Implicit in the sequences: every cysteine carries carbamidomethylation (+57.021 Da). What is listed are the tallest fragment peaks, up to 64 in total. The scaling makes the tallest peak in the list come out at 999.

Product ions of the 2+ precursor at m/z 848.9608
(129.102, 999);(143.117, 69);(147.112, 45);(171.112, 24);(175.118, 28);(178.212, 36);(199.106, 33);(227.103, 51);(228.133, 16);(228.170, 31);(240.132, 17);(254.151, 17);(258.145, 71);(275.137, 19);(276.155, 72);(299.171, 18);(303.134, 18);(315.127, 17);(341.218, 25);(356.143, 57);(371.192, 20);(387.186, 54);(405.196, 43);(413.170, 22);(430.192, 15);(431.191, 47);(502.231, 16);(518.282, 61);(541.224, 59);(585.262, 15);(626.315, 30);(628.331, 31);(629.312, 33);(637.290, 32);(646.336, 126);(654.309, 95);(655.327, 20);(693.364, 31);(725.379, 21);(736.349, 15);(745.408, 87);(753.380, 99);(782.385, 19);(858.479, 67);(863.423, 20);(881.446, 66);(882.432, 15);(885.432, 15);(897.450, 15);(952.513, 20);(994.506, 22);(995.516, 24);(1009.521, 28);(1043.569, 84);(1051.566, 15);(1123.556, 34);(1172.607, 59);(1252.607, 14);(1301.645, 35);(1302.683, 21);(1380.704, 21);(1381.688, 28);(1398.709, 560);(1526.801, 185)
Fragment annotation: 129.102 = y1-H2O | 143.117 = a2 | 147.112 = y1 | 171.112 = b2 | 199.106 = internal PE-CO | 227.103 = internal PE | 228.133 = internal VQ | 228.170 = internal VK | 258.145 = y2-H2O | 276.155 = y2 | 299.171 = internal GQL | 315.127 = internal EGQ | 341.218 = internal QLV | 356.143 = internal PEE | 371.192 = internal QLE | 387.186 = y3-H2O | 405.196 = y3 | 518.282 = y4 | 541.224 = internal PEEGQ | 628.331 = y5-H2O | 629.312 = y5-NH3 | 646.336 = y5 | 654.309 = internal PEEGQL | 693.364 = b7-H2O | 745.408 = y6 | 858.479 = y7 | 952.513 = b9 | 1043.569 = y9 | 1051.566 = b10 | 1172.607 = y10 | 1301.645 = y11 | 1380.704 = y12-H2O | 1381.688 = y12-NH3 | 1398.709 = y12 | 1526.801 = y13
Match: AVKPEEGQLVQLEEK
Confidence: 0.99
Other candidates: none
Modified residues: none | Formula: C74H125N19O26 | Theoretical neutral mass: 1695.9043 Da | Precursor error: +1.6 ppm | Matched intensity: 81% | Bonds covered: 12 of 14 | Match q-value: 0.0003 | Neutral mass: 1695.907 Da

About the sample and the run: The sample was digested using trypsin. Measurements were performed with Orbitrap Fusion Lumos as the instrument.